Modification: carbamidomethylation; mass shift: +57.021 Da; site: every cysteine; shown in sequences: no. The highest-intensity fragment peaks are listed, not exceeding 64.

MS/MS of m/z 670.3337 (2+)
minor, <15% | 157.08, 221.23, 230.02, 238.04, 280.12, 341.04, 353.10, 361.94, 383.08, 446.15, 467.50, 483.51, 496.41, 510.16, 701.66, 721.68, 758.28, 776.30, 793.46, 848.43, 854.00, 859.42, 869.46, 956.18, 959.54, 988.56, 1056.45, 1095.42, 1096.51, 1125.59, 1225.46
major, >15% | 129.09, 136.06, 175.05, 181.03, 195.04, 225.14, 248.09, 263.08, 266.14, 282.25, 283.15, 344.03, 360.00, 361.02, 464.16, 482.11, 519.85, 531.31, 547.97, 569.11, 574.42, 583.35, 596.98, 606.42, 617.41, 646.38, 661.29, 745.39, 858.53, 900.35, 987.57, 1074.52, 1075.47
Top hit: AGHSELVDREAVG
Certainty: very strong
Calculated monoisotopic mass: 1338.6528 Da
Precursor mass error: +0.0 ppm
Bond coverage: 9 of 12
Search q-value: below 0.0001
Neutral mass: 1338.653 Da
Stretches of unproven order: A1-G2, R9-E10, V12-G13
Peak annotations: {"y2": 175.05, "y5": 531.31, "y6": 646.38, "y7": 745.39, "y8": 858.53, "y9": 987.57, "y10": 1074.52, "y11++": 606.42, "b2": 129.09, "b3": 266.14, "b4": 353.10, "b5": 482.11, "b10++": 547.97, "b11++": 583.35, "y2-H2O": 157.08, "b3-H2O": 248.09, "b5-H2O": 464.16, "precursor-H2O++": 661.29, "y8 isotope": 859.42, "y9 isotope": 988.56, "y10 isotope": 1075.47}

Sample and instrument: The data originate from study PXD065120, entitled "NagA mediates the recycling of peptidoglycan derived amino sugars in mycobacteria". The sample is from Mycolicibacterium smegmatis. Recorded for this sample: material: whole cells; medium: Middlebrook 7H9; time: mid-exponential phase (OD600 0.8); genotype: nagA deletion mutant. Proteins were cut into peptides with trypsin. Instrument | Orbitrap Fusion. Fragments were measured at unit resolution, so match them within 0.5 m/z.